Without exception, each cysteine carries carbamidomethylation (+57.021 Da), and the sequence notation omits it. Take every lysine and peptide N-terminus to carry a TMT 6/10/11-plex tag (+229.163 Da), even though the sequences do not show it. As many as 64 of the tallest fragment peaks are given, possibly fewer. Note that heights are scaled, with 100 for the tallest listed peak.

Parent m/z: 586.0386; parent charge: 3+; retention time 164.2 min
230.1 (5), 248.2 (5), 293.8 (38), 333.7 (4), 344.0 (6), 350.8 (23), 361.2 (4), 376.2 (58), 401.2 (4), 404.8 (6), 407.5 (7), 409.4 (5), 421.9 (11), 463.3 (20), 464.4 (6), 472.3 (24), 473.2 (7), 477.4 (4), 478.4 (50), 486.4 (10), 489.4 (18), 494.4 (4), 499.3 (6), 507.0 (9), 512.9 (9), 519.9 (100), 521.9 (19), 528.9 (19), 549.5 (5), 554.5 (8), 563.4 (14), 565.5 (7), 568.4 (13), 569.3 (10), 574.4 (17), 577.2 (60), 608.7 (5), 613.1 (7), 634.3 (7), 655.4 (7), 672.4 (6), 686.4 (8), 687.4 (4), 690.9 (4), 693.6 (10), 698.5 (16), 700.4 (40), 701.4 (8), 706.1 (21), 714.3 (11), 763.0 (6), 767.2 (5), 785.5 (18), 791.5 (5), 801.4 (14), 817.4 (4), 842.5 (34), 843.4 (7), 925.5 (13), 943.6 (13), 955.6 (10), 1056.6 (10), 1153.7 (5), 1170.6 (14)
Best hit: ELILSGTLNPIK
How sure: 99%
Also possible: nothing close
Elemental formula: C75[13C]8H144N16[15N]2O22
Theoretical neutral mass: 1755.0912 Da
Matched intensity: 51%
Backbone bonds with an ion: 8 of 11
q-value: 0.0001
Protein match: Protein prenyltransferase alpha subunit repeat-containing protein 1 (PTAR1, Q7Z6K3)
Position in protein: 110-121
Protein's organism: Homo sapiens
Observed mass: 1755.094 Da
Residues whose order the peaks leave open: E1-L4
Annotation: 293.8 (y3(2+)), 350.8 (y4(2+)), 376.2 (y1), 421.9 (b6(2+)), 463.3 (b7-18(2+)), 486.4 (y7(2+)), 489.4 (y2), 519.9 (b8-18(2+)), 528.9 (b8(2+)), 568.4 (y3-18), 698.5 (b4), 700.4 (y4), 701.4 (y4 13C), 785.5 (b5), 842.5 (b6), 843.4 (b6 13C), 943.6 (b7), 1056.6 (b8), 1170.6 (b9)

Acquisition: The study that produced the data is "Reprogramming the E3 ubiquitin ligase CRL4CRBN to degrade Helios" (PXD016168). Origin (species): Homo sapiens. Sample details: run type: fraction series; strain: Jurkat; material: cells; health: T-cell acute lymphoblastic leukemia cell line; time: 4 hours; tmt channels: vehicle (DMSO) x3, ALV1 1 µM, ALV2 1 µM; fraction: 3. Protein digestion was performed with trypsin. The fragmentation method was CID, and the measurements were made on Orbitrap Fusion Lumos. Fragment masses are of low resolution, good to about 0.5 m/z.